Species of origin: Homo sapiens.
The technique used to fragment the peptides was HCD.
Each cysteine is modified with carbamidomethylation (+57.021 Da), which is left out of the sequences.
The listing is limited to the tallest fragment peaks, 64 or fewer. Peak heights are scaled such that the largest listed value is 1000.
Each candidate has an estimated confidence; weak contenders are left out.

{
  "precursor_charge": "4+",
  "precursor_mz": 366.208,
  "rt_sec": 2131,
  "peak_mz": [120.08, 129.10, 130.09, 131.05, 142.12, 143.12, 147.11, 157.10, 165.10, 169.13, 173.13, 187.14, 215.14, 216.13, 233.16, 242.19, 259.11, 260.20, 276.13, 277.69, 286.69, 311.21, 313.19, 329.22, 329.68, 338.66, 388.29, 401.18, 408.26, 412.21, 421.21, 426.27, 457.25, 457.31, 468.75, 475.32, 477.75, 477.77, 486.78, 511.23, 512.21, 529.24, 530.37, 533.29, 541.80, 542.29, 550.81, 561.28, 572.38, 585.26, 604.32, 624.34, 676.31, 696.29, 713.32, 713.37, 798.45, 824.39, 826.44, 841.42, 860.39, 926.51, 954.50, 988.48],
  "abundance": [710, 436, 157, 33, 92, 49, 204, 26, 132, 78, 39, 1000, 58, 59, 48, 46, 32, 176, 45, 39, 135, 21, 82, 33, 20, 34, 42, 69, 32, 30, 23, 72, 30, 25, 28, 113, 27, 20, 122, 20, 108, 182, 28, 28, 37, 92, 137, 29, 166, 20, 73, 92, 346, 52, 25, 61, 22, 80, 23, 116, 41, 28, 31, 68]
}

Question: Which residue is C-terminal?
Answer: It is lysine (K).

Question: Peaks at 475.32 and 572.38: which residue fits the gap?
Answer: Taking the difference yields 97.06, in agreement with proline (P), residue mass 97.05.

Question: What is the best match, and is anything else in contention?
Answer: TIFQERDPSKIK (0.99)

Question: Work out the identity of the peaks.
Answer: imm. F (120.08) | y1-H2O (129.10) | y1-NH3 (130.09) | y1 (147.11) | a2 (187.14) | b2 (215.14) | int(SK) (216.13) | y2-H2O (242.19) | y2 (260.20) | int(FQ) (276.13) | y5-H2O^2 (277.69) | y5^2 (286.69) | int(SKI-H2O) (311.21) | int(PSK) (313.19) | int(SKI) (329.22) | y3 (388.29) | int(ERD) (401.18) | int(PSKI) (426.27) | y4-H2O (457.31) | y4 (475.32) | y8-H2O^2 (477.77) | y8^2 (486.78) | int(QERD) (529.24) | y9-H2O^2 (541.80) | y9-NH3^2 (542.29) | y9^2 (550.81) | int(FQER) (561.28) | y5 (572.38) | y10^2 (624.34)

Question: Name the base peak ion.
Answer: It is a2 at m/z 187.14: the first 2 residues (TI), charge 1+, minus CO.